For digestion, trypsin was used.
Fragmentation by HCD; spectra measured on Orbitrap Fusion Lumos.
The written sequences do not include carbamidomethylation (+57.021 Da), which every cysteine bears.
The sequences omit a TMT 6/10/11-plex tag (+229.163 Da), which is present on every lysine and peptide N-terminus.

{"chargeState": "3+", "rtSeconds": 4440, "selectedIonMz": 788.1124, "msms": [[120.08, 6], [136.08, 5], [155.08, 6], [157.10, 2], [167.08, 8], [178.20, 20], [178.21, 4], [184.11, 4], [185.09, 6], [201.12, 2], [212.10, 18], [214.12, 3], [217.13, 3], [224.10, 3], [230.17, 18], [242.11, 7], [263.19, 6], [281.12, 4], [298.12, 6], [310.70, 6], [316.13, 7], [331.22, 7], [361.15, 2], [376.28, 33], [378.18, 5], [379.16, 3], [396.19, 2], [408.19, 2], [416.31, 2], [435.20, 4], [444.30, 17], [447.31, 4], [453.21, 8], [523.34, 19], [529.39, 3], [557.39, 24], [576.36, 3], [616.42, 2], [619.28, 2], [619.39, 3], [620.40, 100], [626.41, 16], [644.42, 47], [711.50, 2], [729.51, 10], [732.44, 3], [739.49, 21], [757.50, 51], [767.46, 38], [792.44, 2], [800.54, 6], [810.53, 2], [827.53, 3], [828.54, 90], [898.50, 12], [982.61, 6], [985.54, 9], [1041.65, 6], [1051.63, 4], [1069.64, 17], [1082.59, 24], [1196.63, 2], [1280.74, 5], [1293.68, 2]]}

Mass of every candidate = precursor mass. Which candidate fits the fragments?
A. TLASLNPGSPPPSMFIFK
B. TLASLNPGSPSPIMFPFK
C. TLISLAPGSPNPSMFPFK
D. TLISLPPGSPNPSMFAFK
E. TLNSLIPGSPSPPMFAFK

C

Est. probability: 99%
Fragment annotation:
376.28 → y1 +K
523.34 → y2 +F
620.40 → y3 +P
310.70 → y3++
767.46 → y4 +F
898.50 → y5 +M
985.54 → y6 +S
1082.59 → y7 +P
1196.63 → y8 +N
1293.68 → y9 +P
331.22 → b1 +T
444.30 → b2 +L
557.39 → b3 +I
644.42 → b4 +S
757.50 → b5 +L
828.54 → b6 +A
982.61 → b8 +PG
1069.64 → b9 +S
1280.74 → b11 +PN
626.41 → b4-H2O
739.49 → b5-H2O
810.53 → b6-H2O
1051.63 → b9-H2O
416.31 → a2
529.39 → a3
616.42 → a4
729.51 → a5
800.54 → a6
1041.65 → a9
155.08 → PG internal
157.10 → SP-CO internal
167.08 → SP-H2O internal
184.11 → PN-CO internal
185.09 → SP internal
201.12 → IS internal
212.10 → PN internal
224.10 → PGS-H2O internal
242.11 → PGS internal
298.12 → PSM-H2O internal
316.13 → PSM internal
396.19 → SPNP internal
453.21 → PGSPN internal
120.08 → immonium F
230.17 → cleaved tag